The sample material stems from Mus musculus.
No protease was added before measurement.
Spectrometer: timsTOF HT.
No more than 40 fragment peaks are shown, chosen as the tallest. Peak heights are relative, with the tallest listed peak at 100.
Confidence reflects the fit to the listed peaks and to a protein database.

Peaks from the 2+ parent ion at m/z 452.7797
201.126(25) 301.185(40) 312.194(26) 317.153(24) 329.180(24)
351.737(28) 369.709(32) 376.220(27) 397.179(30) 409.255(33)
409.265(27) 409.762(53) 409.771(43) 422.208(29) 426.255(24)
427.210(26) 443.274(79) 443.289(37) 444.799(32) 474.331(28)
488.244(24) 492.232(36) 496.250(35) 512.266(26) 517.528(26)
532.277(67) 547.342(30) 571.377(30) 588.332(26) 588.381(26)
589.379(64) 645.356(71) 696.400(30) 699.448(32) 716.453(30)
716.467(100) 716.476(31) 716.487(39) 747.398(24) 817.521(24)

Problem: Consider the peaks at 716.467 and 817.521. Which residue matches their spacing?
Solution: The gap amounts to 101.054; the matching residue is threonine (T) at residue mass 101.048.

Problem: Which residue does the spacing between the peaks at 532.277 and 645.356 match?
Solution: That is a gap of 113.079, so it matches leucine or isoleucine (L/I) (residue mass 113.084).

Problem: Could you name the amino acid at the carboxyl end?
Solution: The residue is lysine (K).

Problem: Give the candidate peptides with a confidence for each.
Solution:
1. STKNTILK - 99%

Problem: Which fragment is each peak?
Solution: 409.265 is y7++, 474.331 is y4, 532.277 is b5, 588.381 is y5, 645.356 is b6, 699.448 is y6-NH3, 716.467 is y6, 817.521 is y7

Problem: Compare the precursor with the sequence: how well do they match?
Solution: The theoretical value, m/z 452.7767, yields a relative error of +6.5 ppm.

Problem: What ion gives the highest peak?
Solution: The annotation at m/z 716.467 is y6, which stands for the last 6 residues (KNTILK), charge 1+.